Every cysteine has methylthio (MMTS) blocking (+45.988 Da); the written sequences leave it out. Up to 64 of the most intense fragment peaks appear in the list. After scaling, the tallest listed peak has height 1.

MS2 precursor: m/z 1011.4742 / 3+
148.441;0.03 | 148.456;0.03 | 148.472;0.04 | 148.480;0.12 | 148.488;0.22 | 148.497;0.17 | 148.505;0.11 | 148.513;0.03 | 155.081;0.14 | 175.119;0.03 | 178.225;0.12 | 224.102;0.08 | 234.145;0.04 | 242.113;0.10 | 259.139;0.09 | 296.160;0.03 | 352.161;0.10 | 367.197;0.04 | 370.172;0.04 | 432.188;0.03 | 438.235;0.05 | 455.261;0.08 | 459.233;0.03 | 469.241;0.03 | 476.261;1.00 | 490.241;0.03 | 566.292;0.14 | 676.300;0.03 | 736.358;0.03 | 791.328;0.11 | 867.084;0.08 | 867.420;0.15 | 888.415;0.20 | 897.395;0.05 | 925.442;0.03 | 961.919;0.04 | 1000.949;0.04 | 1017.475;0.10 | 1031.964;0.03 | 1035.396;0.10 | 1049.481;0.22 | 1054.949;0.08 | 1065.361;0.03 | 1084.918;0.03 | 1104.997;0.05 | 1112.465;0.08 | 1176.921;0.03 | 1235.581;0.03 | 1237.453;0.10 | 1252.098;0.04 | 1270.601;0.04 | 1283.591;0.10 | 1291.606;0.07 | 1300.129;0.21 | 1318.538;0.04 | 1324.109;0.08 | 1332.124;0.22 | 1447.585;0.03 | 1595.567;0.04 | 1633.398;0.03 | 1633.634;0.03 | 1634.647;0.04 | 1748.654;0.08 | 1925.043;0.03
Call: GPSQPPTAAQPSGPVNM[+15.9949]EETRPEGGYFSK
ID confidence: probable
Also possible: none in contention
PTMs: oxidation on M17
Calculated mass: 3031.3982 Da
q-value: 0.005
Taxon: Mus musculus
Assignments:
m/z 155.081: b2
m/z 224.102: b3-H2O
m/z 234.145: y2
m/z 242.113: b3
m/z 296.160: int. PPT
m/z 352.161: b4-H2O
m/z 367.197: int. PPTA
m/z 370.172: b4
m/z 438.235: int. PPTAA
m/z 469.241: int. PTAAQ
m/z 566.292: int. PPTAAQ
m/z 736.358: b8
m/z 1000.949: y18^2
m/z 1017.475: y19-CH4SO^2
m/z 1049.481: y19^2
m/z 1104.997: y20-NH3^2
m/z 1270.601: y11
m/z 1283.591: y24^2
m/z 1300.129: y25-CH4SO^2
m/z 1332.124: y25^2

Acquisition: The sample was sourced from Mus musculus. Conditions of this sample: strain: TSGFP trophoblast stem cell line; material: trophoblast stem cells; genotype: Tbl1x-3xFlag overexpression; treatment: PD0325901; dose: 3 µM; extract: anti-FLAG co-immunoprecipitation of nuclear extract, on-bead digest; method: Orbitrap Fusion Lumos. The digesting enzyme was trypsin. The data were collected using HCD fragmentation.